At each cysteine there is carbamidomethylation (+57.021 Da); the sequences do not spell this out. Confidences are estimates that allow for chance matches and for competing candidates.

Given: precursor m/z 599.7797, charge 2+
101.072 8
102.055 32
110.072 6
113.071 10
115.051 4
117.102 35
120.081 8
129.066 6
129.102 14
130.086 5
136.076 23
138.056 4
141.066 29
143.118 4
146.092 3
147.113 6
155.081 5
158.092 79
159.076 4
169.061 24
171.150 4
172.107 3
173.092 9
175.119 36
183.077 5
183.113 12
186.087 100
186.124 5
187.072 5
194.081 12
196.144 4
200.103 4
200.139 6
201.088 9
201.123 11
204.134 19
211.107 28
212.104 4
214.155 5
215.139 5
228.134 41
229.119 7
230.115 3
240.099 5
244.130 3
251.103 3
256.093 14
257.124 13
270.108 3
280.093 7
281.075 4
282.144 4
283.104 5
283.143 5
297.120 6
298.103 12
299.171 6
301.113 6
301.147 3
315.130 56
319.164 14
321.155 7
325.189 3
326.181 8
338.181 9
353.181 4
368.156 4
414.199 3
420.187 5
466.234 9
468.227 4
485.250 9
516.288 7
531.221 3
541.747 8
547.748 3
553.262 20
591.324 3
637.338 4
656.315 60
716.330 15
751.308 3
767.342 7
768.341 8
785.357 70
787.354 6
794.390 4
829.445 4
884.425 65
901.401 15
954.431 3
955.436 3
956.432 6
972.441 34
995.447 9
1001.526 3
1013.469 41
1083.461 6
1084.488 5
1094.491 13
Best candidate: NAEVEGNFYR
Conf.: very strong, 99%
PTMs: none | Molecular formula: C52H75N15O18 | Calculated mass: 1197.5415 Da | Error: +2.8 ppm | Source protein: Flagellar radial spoke protein 2 (RSP2, Q6UBQ3) | Location: 50-59 | Protein's organism: Chlamydomonas reinhardtii | Observed mass: 1197.545 Da | Stretches of unproven order: N1-A2, G6-N7
Fragment annotation: y1 at 175.12 | y2 at 338.18 | y3 at 485.25 | y5 at 656.32 | y6 at 785.36 | y7 at 884.43 | y8 at 1013.47 | b2 at 186.09 | b3 at 315.13 | b4 at 414.20 | y2-NH3 at 321.16 | y3-NH3 at 468.23 | y6-H2O at 767.34 | b2-NH3 at 169.06 | b3-H2O at 297.12 | b3-NH3 at 298.10 | a2 at 158.09 | internal-EG-CO at 159.08 | internal-AE-CO at 173.09 | internal-AE-H2O at 183.08 | internal-EG at 187.07 | internal-AE at 201.09 | internal-EV-CO at 201.12 | internal-EV-H2O at 211.11 | internal-EV at 229.12 | internal-EGN-H2O at 283.10 | internal-EGN at 301.11 | imm(E) at 102.06 | imm(F) at 120.08 | imm(Y) at 136.08

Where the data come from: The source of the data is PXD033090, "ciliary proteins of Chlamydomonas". The sample analysed here came from Chlamydomonas reinhardtii. Experimental condition: strain: 21gr (CC-1690, mt+); genotype: wild type; material: cilia. The digestion used trypsin. Fragment spectra were generated by HCD and measured on Q Exactive HF.